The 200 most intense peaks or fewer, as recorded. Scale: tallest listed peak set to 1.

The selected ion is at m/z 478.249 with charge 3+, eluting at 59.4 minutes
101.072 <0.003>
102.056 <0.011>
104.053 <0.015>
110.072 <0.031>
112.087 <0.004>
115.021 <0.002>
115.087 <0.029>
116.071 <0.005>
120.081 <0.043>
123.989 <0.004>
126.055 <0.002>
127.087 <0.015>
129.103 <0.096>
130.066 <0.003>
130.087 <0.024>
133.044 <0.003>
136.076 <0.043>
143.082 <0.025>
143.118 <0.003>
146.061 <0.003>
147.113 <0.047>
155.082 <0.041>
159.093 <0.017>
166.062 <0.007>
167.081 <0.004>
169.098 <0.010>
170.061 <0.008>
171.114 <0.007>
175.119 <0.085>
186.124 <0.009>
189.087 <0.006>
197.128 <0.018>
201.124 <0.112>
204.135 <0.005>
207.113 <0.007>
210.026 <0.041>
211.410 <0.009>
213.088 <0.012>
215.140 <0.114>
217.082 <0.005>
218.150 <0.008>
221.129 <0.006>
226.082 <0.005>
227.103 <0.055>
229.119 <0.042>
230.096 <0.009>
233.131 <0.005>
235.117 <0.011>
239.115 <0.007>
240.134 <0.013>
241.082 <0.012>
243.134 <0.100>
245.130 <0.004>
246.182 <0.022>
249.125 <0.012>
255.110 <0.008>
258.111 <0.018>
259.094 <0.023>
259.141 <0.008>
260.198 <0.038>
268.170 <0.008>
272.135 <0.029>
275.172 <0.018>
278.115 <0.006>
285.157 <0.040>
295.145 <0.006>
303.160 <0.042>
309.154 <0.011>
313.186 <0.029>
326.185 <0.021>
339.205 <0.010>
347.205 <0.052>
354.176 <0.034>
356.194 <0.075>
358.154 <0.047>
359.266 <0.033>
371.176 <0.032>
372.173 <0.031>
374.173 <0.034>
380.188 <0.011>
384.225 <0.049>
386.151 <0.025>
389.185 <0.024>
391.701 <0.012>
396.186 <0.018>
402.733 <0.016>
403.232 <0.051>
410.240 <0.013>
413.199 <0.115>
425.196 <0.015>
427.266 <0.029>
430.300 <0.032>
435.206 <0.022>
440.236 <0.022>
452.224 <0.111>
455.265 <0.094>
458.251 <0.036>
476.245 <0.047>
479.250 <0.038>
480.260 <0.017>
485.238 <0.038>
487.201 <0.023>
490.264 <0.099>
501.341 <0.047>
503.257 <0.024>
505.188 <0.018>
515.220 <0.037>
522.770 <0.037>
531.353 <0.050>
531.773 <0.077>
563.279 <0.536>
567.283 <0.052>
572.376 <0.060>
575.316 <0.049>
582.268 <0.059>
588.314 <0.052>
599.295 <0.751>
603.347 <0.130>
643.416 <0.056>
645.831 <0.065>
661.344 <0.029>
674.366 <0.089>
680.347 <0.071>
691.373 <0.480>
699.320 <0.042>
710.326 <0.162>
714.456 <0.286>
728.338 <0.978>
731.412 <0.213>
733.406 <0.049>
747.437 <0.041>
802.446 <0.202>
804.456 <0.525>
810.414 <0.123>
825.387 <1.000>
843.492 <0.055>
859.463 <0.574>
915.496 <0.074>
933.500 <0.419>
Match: AADLEELKSEATR
P(correct): 0.99
Formula: C59H101N17O24 | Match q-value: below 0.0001 | Taxon: Toxoplasma gondii | Measured neutral mass: 1431.725 Da
Peaks accounted for: 102.06 -> immonium E, 112.09 -> immonium R-NH3, 115.09 -> a2, 143.08 -> b2, 175.12 -> y1, 258.11 -> b3, 259.14 -> y2-NH3, 347.21 -> y3, 402.73 -> y7++, 458.25 -> y8-H2O++, 476.25 -> y4, 487.20 -> internal-DLEE, 522.77 -> y9-H2O++, 531.77 -> y9++, 563.28 -> y5, 588.31 -> y10++, 645.83 -> y11++, 691.37 -> y6, 804.46 -> y7, 915.50 -> y8-H2O, 933.50 -> y8
Apparently also in the isolation window: LEAAAAAVIK/2 at m/z 478.79, with 147.11 -> y1, 243.13 -> b2, 260.20 -> y2, 359.27 -> y3, 430.30 -> y4, 501.34 -> y5, 572.38 -> y6, 643.42 -> y7, 714.46 -> y8, 843.49 -> y9

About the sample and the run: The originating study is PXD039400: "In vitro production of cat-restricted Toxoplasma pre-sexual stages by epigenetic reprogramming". The study covers Homo sapiens and Toxoplasma gondii RH. Experimental condition: strain: RH AP2XII-1 mAID / AP2XI-2 mAID; material: infected human foreskin fibroblast cells; genotype: AP2XII-1 and AP2XI-2 conditional double knockdown (auxin-inducible degron); treatment: indole-3-acetic acid (AP2 depletion); time: 48 h; medium: DMEM with 10% fetal bovine serum. Cleaved with trypsin. The experiment used Q Exactive HF as its mass spectrometer.